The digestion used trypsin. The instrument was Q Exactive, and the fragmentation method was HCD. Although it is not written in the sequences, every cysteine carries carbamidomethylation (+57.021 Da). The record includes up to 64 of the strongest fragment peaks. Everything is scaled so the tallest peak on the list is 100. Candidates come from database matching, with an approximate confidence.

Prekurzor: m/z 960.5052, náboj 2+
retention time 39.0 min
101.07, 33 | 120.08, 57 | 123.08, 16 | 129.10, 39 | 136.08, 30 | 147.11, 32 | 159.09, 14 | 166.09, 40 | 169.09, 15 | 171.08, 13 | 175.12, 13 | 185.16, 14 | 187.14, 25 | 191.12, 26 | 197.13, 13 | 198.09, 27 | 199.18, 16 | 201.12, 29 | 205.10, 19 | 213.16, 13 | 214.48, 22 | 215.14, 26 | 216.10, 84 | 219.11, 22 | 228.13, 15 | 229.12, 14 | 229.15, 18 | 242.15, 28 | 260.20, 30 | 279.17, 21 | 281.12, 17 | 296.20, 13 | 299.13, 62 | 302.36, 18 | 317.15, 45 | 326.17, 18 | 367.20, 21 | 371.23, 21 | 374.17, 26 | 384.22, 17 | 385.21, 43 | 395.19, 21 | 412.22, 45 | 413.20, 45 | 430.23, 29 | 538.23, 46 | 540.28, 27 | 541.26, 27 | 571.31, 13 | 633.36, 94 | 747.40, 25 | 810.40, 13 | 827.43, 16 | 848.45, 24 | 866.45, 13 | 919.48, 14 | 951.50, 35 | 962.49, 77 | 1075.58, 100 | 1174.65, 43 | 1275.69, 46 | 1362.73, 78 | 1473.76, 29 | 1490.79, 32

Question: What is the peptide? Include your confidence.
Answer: QSTIQSTVINTNPFEIK
Probability: 99%

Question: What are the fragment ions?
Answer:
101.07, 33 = a1 | 120.08, 57 = immonium F | 123.08, 16 = none | 129.10, 39 = y1-H2O | 136.08, 30 = none | 147.11, 32 = y1 | 159.09, 14 = none | 166.09, 40 = none | 169.09, 15 = none | 171.08, 13 = none | 175.12, 13 = none | 185.16, 14 = internal-VI-CO | 187.14, 25 = internal-TI-CO | 191.12, 26 = none | 197.13, 13 = internal-TI-H2O | 198.09, 27 = b2-H2O | 199.18, 16 = none | 201.12, 29 = internal-TV | 205.10, 19 = none | 213.16, 13 = internal-VI | 214.48, 22 = none | 215.14, 26 = internal-TI | 216.10, 84 = b2 | 219.11, 22 = none | 228.13, 15 = internal-IN | 229.12, 14 = none | 229.15, 18 = none | 242.15, 28 = internal-IQ | 260.20, 30 = y2 | 279.17, 21 = none | 281.12, 17 = none | 296.20, 13 = none | 299.13, 62 = b3-H2O | 302.36, 18 = none | 317.15, 45 = b3 | 326.17, 18 = none | 367.20, 21 = none | 371.23, 21 = y3-H2O | 374.17, 26 = internal-PFE | 384.22, 17 = none | 385.21, 43 = none | 395.19, 21 = none | 412.22, 45 = b4-H2O | 413.20, 45 = b4-NH3 | 430.23, 29 = b4 | 538.23, 46 = none | 540.28, 27 = b5-H2O | 541.26, 27 = b5-NH3 | 571.31, 13 = none | 633.36, 94 = y5 | 747.40, 25 = y6 | 810.40, 13 = none | 827.43, 16 = b8-H2O | 848.45, 24 = y7 | 866.45, 13 = none | 919.48, 14 = none | 951.50, 35 = prec-H2O++ | 962.49, 77 = y8 | 1075.58, 100 = y9 | 1174.65, 43 = y10 | 1275.69, 46 = y11 | 1362.73, 78 = y12 | 1473.76, 29 = y13-NH3 | 1490.79, 32 = y13

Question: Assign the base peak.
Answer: m/z 1075.58, ion y9, the last 9 residues (INTNPFEIK), charge 1+.

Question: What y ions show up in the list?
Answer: y1, y2, y5, y6, y7, y8, y9, y10, y11, y12 and y13.